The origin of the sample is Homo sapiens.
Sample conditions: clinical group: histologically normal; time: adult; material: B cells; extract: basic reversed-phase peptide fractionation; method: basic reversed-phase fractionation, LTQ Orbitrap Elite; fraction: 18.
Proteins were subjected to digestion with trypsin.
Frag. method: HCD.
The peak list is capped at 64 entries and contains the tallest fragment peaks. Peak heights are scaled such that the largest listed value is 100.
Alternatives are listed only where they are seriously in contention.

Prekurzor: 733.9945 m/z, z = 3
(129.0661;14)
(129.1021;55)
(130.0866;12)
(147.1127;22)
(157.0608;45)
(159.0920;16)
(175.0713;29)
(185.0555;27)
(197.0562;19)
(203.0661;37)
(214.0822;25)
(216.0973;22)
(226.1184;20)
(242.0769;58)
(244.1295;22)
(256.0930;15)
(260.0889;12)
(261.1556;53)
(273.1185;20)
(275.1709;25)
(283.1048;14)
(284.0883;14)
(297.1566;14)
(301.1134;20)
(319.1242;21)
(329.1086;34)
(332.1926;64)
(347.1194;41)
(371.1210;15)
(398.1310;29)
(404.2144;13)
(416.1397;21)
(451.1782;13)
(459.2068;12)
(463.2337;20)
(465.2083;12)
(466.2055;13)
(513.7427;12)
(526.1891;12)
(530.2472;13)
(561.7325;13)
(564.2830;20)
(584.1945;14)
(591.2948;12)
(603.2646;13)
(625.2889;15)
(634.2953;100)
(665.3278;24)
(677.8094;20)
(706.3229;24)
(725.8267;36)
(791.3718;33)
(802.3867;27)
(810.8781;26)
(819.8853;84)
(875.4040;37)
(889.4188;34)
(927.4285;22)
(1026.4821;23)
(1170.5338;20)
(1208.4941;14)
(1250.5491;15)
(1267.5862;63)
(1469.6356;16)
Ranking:
* N(+0.98)SGSSQGLGGSPGSHSHTTMANK (0.99)
Modifications: deamidation on N1
Precursor mass error: +0.3 ppm
Matched intensity: 74%
Precursor neutral mass: 2198.962 Da
Peaks accounted for: 147.11 (y1) | 261.16 (y2) | 332.19 (y3) | 463.23 (y4) | 564.28 (y5) | 665.33 (y6) | 802.39 (y7) | 889.42 (y8) | 1026.48 (y9) | 513.74 (y9++) | 1170.53 (y11) | 1267.59 (y12) | 634.30 (y12++) | 677.81 (y13++) | 706.32 (y14++) | 791.37 (y16++) | 819.89 (y17++) | 927.43 (y19++) | 203.07 (b2) | 260.09 (b3) | 347.12 (b4) | 129.10 (y1-H2O) | 130.09 (y1-NH3) | 244.13 (y2-NH3) | 1250.55 (y12-NH3) | 625.29 (y12-H2O++) | 725.83 (y15-H2O++) | 810.88 (y17-H2O++) | 875.40 (y18-NH3++) | 185.06 (b2-H2O) | 242.08 (b3-H2O) | 329.11 (b4-H2O) | 416.14 (b5-H2O) | 175.07 (a2) | 319.12 (a4) | 216.10 (SQ internal) | 273.12 (SQG internal) | 466.21 (PGSHS internal) | 603.26 (PGSHSH internal)